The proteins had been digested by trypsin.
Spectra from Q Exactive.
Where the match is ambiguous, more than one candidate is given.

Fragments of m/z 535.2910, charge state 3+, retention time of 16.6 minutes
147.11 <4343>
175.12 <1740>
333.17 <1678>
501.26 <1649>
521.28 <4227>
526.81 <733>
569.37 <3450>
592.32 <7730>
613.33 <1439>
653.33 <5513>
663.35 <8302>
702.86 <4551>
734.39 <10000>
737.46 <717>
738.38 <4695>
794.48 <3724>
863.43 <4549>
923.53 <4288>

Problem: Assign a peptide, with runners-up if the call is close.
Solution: KAVAAGDKEAAAAQFR, 99%

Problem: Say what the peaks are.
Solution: y(1) (175.12); y(4) (521.28); y(5) (592.32); y(6) (663.35); y(7) (734.39); y(8) (863.43); y(13)(2+) (653.33); y(14)(2+) (702.86); y(15)(2+) (738.38); b(7) (613.33)

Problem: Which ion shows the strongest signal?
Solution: The peak at m/z 734.39 belongs to y(7), i.e. the last 7 residues (AAAAQFR), charge 1+.

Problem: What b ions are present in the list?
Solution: b7.

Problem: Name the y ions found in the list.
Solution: y1, y4, y5, y6, y7, y8, y13, y14 and y15.